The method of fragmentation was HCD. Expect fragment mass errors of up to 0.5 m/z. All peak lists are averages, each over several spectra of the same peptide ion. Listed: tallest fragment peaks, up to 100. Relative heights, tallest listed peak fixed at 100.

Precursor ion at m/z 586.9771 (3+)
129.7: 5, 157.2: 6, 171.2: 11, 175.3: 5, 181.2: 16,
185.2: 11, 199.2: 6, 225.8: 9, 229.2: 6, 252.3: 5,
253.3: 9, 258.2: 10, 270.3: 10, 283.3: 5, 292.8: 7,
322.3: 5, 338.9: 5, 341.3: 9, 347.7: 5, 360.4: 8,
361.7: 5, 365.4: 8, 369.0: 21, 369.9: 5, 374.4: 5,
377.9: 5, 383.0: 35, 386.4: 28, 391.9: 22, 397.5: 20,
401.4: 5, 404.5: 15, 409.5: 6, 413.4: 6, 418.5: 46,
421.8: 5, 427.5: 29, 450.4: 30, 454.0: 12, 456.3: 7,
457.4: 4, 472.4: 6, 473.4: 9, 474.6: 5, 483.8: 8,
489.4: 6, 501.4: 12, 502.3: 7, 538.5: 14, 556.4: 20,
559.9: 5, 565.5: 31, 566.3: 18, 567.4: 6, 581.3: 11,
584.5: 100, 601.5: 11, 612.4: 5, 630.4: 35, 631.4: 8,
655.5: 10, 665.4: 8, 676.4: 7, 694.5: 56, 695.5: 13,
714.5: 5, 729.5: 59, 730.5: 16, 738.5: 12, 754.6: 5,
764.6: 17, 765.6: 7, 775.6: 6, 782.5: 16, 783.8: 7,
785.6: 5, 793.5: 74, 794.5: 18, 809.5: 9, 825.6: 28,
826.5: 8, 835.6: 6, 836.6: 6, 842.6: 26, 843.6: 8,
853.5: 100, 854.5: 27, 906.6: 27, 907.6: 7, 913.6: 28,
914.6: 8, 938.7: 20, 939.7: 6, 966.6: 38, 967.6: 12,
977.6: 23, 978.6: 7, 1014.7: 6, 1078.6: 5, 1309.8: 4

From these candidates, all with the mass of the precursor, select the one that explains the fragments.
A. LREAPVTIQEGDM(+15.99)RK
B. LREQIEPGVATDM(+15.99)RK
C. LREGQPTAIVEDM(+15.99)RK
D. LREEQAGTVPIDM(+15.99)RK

(C)
b and y ions with a match: 8 for A, 11 for B, 26 for C and 8 for D.

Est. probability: 99%
Peak annotations: y3^2 = 225.8; b2-H2O = 252.3; b2-NH3 = 253.3; b2 = 270.3; y4^2 = 283.3; b5^2 = 292.8; b6^2 = 341.3; b7-H2O^2 = 383.0; b7^2 = 391.9; y6^2 = 397.5; b8-H2O^2 = 418.5; b8^2 = 427.5; y3 = 450.4; y7^2 = 454.0; b4 = 456.3; b9^2 = 483.8; y8^2 = 489.4; b14^3 = 538.5; a5 = 556.4; y4 = 565.5; p-H2O^3 = 581.3; b5 = 584.5; b12^2 = 655.5; y5-H2O = 676.4; y5 = 694.5; y5 13C = 695.5; b7-H2O = 764.6; b7-H2O 13C = 765.6; b7 = 782.5; y6 = 793.5; y6 13C = 794.5; b8-H2O = 835.6; b8-NH3 = 836.6; b8 = 853.5; b8 13C = 854.5; y7 = 906.6; y7 13C = 907.6; b9 = 966.6; b9 13C = 967.6; y8 = 977.6; y8 13C = 978.6; y9 = 1078.6; b12 = 1309.8